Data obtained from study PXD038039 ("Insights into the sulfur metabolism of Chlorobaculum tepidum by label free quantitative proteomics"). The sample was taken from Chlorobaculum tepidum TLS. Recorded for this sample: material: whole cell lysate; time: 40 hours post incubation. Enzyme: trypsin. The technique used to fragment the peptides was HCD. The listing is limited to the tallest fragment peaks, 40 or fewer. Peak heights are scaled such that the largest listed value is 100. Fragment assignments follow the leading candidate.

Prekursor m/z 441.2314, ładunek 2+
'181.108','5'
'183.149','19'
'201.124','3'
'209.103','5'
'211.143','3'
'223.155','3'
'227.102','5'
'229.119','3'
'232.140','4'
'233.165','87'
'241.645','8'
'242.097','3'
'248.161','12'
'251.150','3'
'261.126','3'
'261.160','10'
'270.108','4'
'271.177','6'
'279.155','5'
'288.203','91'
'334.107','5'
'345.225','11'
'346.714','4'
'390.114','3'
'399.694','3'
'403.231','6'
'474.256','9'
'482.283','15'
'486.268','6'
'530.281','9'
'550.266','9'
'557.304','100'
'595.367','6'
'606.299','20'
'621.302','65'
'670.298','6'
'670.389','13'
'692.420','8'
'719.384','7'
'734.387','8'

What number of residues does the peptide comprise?
7 residues.

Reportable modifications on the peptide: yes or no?
Yes. To be listed: oxidation on M4.

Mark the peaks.
557.304 = y5-CH4SO, 288.203 = y2, 233.165 = a2, 621.302 = y5, 670.389 = y6-CH4SO, 261.160 = b2, 550.266 = y4, 734.387 = y6, 403.231 = y3, 271.177 = y2-NH3, 486.268 = y4-CH4SO, 334.107 = internal AM[Oxidation]D, 201.124 = internal DI-CO, 229.119 = internal DI

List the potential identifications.
FIAM[Oxidation]DIR
Probability correct: 99%
Also possible: none in contention
Likely also present: QGESSVHATATPLHLGR, charge 4, m/z 440.98; its peaks: 232.140 = y2, 345.225 = y3, 482.283 = y4, 595.367 = y5, 692.420 = y6